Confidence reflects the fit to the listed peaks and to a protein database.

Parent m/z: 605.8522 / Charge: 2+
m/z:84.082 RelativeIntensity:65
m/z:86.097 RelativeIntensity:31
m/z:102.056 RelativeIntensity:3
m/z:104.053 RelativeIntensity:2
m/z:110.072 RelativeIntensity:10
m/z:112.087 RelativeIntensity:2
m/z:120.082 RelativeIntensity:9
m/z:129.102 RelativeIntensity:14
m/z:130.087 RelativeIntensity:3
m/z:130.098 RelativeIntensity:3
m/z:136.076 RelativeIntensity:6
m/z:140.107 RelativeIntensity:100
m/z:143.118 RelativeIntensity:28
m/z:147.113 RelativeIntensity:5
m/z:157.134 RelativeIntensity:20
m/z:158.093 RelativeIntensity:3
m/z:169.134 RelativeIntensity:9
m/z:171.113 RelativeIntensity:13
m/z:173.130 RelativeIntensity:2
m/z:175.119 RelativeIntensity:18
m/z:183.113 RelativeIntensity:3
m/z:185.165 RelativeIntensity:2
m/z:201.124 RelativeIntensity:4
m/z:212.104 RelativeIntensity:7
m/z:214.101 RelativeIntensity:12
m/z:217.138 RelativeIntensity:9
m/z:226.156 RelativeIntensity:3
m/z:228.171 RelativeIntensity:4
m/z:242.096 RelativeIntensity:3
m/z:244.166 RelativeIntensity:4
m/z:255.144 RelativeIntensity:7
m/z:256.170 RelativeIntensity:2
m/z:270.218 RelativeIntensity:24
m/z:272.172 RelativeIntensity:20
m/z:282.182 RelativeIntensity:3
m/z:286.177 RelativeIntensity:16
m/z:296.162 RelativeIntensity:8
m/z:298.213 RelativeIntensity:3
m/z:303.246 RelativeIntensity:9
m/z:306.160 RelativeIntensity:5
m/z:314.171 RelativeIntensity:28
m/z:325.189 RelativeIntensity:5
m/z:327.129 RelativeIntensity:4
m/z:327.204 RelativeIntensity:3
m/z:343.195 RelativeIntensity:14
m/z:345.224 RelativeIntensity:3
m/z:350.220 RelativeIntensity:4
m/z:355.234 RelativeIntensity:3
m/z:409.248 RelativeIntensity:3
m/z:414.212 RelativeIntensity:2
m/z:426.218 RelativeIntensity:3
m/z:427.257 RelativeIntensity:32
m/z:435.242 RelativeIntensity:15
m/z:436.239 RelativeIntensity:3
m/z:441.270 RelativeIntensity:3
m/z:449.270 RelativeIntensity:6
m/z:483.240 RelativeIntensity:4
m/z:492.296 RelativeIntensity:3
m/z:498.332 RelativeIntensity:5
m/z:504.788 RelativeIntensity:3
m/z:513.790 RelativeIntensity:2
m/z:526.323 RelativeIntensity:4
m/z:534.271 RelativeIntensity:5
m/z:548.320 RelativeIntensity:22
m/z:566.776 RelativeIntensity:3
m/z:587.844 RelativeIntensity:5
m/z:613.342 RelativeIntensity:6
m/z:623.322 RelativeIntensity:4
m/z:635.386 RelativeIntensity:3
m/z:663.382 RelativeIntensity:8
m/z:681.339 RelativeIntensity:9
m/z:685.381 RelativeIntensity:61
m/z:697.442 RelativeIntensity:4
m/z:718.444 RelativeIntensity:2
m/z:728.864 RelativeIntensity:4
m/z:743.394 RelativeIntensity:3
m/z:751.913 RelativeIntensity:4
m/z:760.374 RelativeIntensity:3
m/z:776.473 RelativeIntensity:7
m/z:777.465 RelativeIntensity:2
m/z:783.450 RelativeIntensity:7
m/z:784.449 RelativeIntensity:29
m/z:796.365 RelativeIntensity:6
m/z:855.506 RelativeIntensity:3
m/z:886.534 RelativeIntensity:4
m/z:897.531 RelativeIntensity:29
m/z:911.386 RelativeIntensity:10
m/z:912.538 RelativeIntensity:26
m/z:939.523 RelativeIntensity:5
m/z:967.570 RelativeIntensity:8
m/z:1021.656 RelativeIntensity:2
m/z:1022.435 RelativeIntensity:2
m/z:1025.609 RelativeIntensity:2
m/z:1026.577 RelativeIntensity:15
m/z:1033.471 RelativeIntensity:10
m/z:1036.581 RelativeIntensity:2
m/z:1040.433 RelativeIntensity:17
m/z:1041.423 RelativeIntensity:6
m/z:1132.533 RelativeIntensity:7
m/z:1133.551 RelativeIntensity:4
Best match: K[Propionyl]ELVHLYPR, 80%; [Propionyl]-KELVHLYPR, 5%
From protein: Serine--tRNA ligase, mitochondrial (SARS2, Q9NP81)
Position in protein: 147-155
Taxon: Homo sapiens
Peaks accounted for for the first candidate:
86.097: imm(L/I)
102.056: imm(E)
110.072: imm(H)
112.087: imm(R-NH3)
136.076: imm(Y)
157.134: a1
158.093: y1-NH3
175.119: y1
255.144: y2-NH3
272.172: y2
286.177: a2
296.162: b2-H2O
314.171: b2
343.195: y5++
350.220: int. LVH
409.248: b3-H2O
414.212: int. HLY
427.257: b3
435.242: y3
449.270: y7++
498.332: a4
504.788: y8-H2O++
513.790: y8++
526.323: b4
548.320: y4
635.386: a5
663.382: b5
685.381: y5
776.473: b6
784.449: y6
897.531: y7
939.523: b7
1026.577: y8
1036.581: b8

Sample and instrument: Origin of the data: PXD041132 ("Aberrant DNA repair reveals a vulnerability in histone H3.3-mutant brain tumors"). Sample species: Homo sapiens. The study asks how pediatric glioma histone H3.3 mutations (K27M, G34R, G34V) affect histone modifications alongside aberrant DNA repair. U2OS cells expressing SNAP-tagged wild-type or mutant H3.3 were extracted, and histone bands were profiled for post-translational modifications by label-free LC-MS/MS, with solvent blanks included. The sample: strain: U2OS; material: cells (histone gel bands from total extract). The protein sample was treated with trypsin for digestion. The measurements used Q Exactive HF as the mass spectrometer and HCD for fragmentation.